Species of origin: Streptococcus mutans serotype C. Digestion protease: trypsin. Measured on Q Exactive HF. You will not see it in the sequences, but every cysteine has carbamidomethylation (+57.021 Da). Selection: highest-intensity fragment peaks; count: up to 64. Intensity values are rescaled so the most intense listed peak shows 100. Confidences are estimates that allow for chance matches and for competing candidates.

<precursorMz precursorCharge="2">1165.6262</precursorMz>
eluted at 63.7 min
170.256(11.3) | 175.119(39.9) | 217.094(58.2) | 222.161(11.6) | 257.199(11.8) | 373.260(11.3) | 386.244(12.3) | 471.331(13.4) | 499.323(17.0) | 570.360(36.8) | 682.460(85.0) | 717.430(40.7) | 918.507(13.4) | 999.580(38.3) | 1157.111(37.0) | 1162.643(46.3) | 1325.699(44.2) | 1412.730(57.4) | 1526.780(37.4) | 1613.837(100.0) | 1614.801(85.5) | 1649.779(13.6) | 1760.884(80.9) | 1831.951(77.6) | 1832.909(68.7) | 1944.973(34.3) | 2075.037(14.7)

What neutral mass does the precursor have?
2329.238 Da, where the mass equals 2 times (m/z − 1.00728).

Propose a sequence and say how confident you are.
KKEIAFSNSYYTSEPVLVVR
Conf.: 99%
Also possible: none found

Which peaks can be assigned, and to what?
175.119 [y1] | 257.199 [b2] | 373.260 [y3] | 386.244 [b3] | 471.331 [a4] | 499.323 [b4] | 570.360 [b5] | 682.460 [y6] | 717.430 [b6] | 918.507 [b8] | 999.580 [y9] | 1157.111 [prec-NH3++] | 1162.643 [y10] | 1325.699 [y11] | 1412.730 [y12] | 1526.780 [y13] | 1613.837 [y14] | 1760.884 [y15] | 1831.951 [y16] | 1944.973 [y17]